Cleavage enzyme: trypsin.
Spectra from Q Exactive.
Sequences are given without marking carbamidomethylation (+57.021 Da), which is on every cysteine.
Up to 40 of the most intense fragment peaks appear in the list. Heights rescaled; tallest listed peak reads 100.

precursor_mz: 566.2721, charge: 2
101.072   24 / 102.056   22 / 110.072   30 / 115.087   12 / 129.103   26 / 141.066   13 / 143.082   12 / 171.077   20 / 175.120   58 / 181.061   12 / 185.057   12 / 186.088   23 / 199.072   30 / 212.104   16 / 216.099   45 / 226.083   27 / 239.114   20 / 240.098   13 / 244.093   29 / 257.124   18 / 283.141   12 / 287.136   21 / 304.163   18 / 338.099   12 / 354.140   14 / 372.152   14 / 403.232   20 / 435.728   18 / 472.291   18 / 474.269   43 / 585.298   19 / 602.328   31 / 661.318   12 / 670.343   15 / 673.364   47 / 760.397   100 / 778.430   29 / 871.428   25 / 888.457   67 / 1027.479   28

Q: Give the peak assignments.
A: y_1 = 175.120 | y_2 = 304.163 | y_3 = 403.232 | y_4 = 474.269 | y_5 = 602.328 | y_6 = 673.364 | y_7 = 760.397 | y_8 = 888.457 | b_2 = 244.093 | b_3 = 372.152 | y_2-NH3 = 287.136 | y_5-NH3 = 585.298 | y_8-NH3 = 871.428 | y_8-H2O^2+ = 435.728 | b_2-H2O = 226.083 | b_3-H2O = 354.140 | a_2 = 216.099 | imm(Q) = 101.072 | imm(E) = 102.056

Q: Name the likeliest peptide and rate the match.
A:
1. NEQSAQAVER | 0.98

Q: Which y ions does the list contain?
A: y1, y2, y3, y4, y5, y6, y7 and y8.